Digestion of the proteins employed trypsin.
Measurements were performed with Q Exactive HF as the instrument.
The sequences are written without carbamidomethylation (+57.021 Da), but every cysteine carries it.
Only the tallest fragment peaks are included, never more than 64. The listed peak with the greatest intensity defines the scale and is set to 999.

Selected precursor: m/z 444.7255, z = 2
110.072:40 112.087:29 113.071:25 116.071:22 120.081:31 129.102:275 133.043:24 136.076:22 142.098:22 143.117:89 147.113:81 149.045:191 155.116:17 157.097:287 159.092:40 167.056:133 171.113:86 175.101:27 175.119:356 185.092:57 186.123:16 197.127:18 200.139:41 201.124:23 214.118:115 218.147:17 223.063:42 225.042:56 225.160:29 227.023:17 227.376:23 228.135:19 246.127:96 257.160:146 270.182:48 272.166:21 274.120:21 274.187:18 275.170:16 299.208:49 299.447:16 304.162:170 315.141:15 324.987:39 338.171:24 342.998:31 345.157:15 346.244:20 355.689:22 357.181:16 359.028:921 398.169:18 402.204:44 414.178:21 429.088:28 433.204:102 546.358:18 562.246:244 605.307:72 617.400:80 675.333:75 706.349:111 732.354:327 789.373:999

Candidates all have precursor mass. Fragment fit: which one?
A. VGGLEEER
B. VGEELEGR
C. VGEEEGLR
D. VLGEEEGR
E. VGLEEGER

Answer: A (VGGLEEER). Number of matched b and y ions: 10 for A, 4 for B, 4 for C, 3 for D and 6 for E.

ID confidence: high
Fragment ions:
y(7)	789.373
y(1)	175.119
y(6)	732.354
b(2)	157.097
a(2)	129.102
y(4)	562.246
y(2)	304.162
b(3)	214.118
y(3)	433.204
int(GL-CO)	143.117
int(GL)	171.113
y(5)	675.333
Imm-R-NH3	112.087
y(5)++	338.171
int(GGL)	228.135
a(3)	186.123